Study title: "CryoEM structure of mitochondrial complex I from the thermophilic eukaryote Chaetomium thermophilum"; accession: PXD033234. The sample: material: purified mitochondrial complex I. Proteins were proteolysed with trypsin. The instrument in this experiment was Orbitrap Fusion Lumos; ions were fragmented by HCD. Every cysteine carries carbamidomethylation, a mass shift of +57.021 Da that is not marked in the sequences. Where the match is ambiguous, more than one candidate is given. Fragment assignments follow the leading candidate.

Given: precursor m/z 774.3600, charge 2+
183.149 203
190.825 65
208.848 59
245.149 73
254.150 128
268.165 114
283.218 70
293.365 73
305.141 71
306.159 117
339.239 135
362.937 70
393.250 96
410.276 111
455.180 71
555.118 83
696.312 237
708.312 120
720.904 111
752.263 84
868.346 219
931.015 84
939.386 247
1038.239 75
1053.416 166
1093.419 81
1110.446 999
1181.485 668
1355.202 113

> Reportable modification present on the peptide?
No, none to report.

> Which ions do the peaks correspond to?
  1110.45 y10
  1181.49 y11
  939.39 y8
  696.31 y13²⁺
  868.35 y7
  1053.42 y9
  254.15 b3
  708.31 y6
  306.16 y2
  268.17 int. GPL
  1093.42 y10-NH3

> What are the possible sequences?
VGPLAGNACAMAEMR
How sure: confident
Other possibilities: none found